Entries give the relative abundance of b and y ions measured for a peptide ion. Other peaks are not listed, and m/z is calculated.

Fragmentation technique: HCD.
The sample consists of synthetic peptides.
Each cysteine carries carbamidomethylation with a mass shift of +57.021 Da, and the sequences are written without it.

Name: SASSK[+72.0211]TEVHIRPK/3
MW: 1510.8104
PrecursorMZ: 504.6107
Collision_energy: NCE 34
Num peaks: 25
147.11 6 y1
159.08 75 b2
244.17 22 y2
246.11 7 b3
325.71 14 y5(2+)
333.14 1 b4
375.24 10 y6(2+)
382.18 1 b7(2+)
400.27 39 y3
439.76 3 y7(2+)
490.29 37 y8(2+)
500.24 3 b9(2+)
513.35 42 y4
590.35 49 y9(2+)
633.86 49 y10(2+)
634.30 1 b6
650.41 76 y5
677.38 100 y11(2+)
683.36 3 b12(2+)
712.90 8 y12(2+)
749.48 37 y6
878.52 35 y7
979.57 65 y8
1179.68 6 y9
1266.72 1 y10

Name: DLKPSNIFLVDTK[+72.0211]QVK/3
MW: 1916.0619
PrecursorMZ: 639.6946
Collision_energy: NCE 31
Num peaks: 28
147.11 33 y1
229.12 16 b2
246.18 6 y2
338.21 7 y5(2+)
357.21 16 b3
374.24 19 y3
384.72 9 b7(2+)
458.25 8 b8(2+)
501.80 5 y8(2+)
514.79 4 b9(2+)
564.33 1 b10(2+)
574.36 13 y4
655.34 60 b6
672.36 9 b12(2+)
675.40 41 y5
768.43 97 b7
772.42 10 b13(2+)
790.43 94 y6
844.98 3 y14(2+)
889.50 100 y7
901.52 1 y15(2+)
915.49 30 b8
1002.58 41 y8
1028.58 11 b9
1127.65 2 b10
1149.65 10 y9
1343.72 2 b12
1560.86 1 y13

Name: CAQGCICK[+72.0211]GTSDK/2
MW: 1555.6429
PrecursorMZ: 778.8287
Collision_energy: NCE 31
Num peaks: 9
147.11 24 y1
262.14 31 y2
349.17 45 y3
417.16 84 b4
450.22 23 y4
507.24 100 y5
599.27 1 y10(2+)
604.75 2 b10(2+)
707.36 53 y6

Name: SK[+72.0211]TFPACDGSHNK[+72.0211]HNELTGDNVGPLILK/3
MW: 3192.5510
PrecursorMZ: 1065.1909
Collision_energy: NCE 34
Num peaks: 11
147.11 11 y1
260.20 14 y2
288.16 100 b2
373.28 11 y3
389.20 68 b3
583.42 15 y5
640.44 25 y6
853.55 13 y8
1108.08 16 y20(2+)
1126.65 15 y11
1619.88 11 y15